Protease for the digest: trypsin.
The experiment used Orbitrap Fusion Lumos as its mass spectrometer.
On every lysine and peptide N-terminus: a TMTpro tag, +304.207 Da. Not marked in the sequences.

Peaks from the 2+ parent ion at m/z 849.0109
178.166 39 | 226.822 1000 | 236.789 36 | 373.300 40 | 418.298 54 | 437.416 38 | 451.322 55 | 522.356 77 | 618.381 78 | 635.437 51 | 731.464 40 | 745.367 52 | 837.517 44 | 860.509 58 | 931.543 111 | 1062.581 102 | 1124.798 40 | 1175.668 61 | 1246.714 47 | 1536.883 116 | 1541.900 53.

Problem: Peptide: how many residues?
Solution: A total of 10 residues.

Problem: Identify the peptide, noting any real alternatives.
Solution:
1) IAELEAMIAK - very strong

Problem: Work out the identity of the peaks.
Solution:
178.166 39 unassigned | 226.822 1000 unassigned | 236.789 36 unassigned | 373.300 40 unassigned | 418.298 54 b1 | 437.416 38 unassigned | 451.322 55 y1 | 522.356 77 y2 | 618.381 78 b3 | 635.437 51 y3 | 731.464 40 b4 | 745.367 52 unassigned | 837.517 44 y5 | 860.509 58 b5 | 931.543 111 b6 | 1062.581 102 b7 | 1124.798 40 unassigned | 1175.668 61 b8 | 1246.714 47 b9 | 1536.883 116 unassigned | 1541.900 53 unassigned.

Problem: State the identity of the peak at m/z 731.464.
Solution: The peak at m/z 731.464 comes from b4, that is, the first 4 residues (IAEL), charge 1+.

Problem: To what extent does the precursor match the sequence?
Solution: The mass error is -1.0 ppm, as the calculated m/z is 849.0118.

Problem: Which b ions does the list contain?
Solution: b1, b3, b4, b5, b6, b7, b8 and b9.